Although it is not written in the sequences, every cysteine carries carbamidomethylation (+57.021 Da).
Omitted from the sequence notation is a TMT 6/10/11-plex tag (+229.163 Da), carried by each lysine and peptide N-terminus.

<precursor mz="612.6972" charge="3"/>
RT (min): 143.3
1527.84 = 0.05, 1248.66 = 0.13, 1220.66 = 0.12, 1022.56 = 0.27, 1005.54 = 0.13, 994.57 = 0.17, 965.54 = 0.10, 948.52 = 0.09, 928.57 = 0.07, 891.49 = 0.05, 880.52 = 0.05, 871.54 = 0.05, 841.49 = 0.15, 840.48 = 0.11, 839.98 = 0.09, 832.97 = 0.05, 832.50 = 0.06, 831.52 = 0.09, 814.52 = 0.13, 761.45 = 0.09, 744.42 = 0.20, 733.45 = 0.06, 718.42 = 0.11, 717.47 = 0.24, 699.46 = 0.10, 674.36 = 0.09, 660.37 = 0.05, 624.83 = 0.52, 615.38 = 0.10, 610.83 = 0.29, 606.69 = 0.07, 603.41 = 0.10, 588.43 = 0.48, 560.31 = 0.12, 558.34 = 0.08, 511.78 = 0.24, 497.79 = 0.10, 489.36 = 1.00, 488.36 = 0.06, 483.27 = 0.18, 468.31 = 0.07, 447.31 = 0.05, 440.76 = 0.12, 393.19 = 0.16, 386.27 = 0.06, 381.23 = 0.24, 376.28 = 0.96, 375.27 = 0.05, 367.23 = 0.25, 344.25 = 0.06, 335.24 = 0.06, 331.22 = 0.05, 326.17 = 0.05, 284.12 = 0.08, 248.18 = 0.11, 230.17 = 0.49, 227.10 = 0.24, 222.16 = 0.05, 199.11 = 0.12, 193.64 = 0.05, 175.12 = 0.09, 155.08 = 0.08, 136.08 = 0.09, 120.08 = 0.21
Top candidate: RVFEFGGPEVLK (0.99)
Modified residues: only the fixed ones; Monoisotopic mass: 1835.0711 Da; Share of listed intensity explained: 74%; Bond coverage: 9 of 11; Termini: one end was not made by the enzyme; Order not shown by the fragments: V2-E4
Annotated peaks: 120.08 -> Imm-F, 155.08 -> GP internal, 193.64 -> b1++, 199.11 -> PE-CO internal, 227.10 -> PE internal, 230.17 -> whole tag, 284.12 -> GPE internal, 326.17 -> PEV internal, 376.28 -> y1+, 381.23 -> b4++, 386.27 -> b1+, 468.31 -> b2-NH3+, 483.27 -> b6++, 489.36 -> y2+, 511.78 -> b7++, 560.31 -> b8++, 588.43 -> y3+, 606.69 -> precursor-H2O+++, 615.38 -> b3-NH3+, 624.83 -> b9++, 674.36 -> b10++, 699.46 -> y4-H2O+, 717.47 -> y4+, 733.45 -> a4+, 744.42 -> b4-NH3+, 761.45 -> b4+, 814.52 -> y5+, 871.54 -> y6+, 891.49 -> b5-NH3+, 928.57 -> y7+, 948.52 -> b6-NH3+, 965.54 -> b6+, 994.57 -> a7+, 1005.54 -> b7-NH3+, 1022.56 -> b7+, 1220.66 -> a9+, 1248.66 -> b9+

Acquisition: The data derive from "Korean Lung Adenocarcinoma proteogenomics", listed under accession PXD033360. Sample species: Homo sapiens. Experimental condition: material: lung tissue; clinical group: never-smoker lung adenocarcinoma without EGFR or ALK alteration; extract: tryptic peptides, high-pH reversed-phase fraction, global proteome; fraction: 10. Proteins were digested with trypsin. Tandem mass spectra were obtained on Q Exactive by means of HCD fragmentation.